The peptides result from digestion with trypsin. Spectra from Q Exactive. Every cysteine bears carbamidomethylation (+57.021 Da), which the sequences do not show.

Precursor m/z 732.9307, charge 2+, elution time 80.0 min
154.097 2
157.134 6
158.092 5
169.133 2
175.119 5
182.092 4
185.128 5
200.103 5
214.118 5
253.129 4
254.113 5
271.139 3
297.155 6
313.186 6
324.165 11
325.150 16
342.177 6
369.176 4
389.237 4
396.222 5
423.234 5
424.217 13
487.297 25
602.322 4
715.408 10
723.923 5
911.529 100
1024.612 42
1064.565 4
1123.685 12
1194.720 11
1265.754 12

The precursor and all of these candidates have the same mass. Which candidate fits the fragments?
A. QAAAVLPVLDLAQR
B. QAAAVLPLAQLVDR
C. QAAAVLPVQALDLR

QAAAVLPVLDLAQR, option A. How many b and y ions does each candidate match? 12 for A, 9 for B and 10 for C.

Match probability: 0.99
Annotated peaks: 911.529 (y8), 1024.612 (y9), 487.297 (y4), 325.150 (b4-NH3), 424.217 (b5-NH3), 1265.754 (y12), 1123.685 (y10), 324.165 (b4-H2O), 1194.720 (y11), 715.408 (y6), 157.134 (internal LA-CO), 342.177 (b4), 313.186 (internal LAQ), 254.113 (b3-NH3), 200.103 (b2), 423.234 (b5-H2O), 723.923 (p-H2O++), 158.092 (y1-NH3), 214.118 (internal AAA), 175.119 (y1), 185.128 (internal LA), 182.092 (b2-H2O), 602.322 (y5), 253.129 (b3-H2O), 271.139 (b3)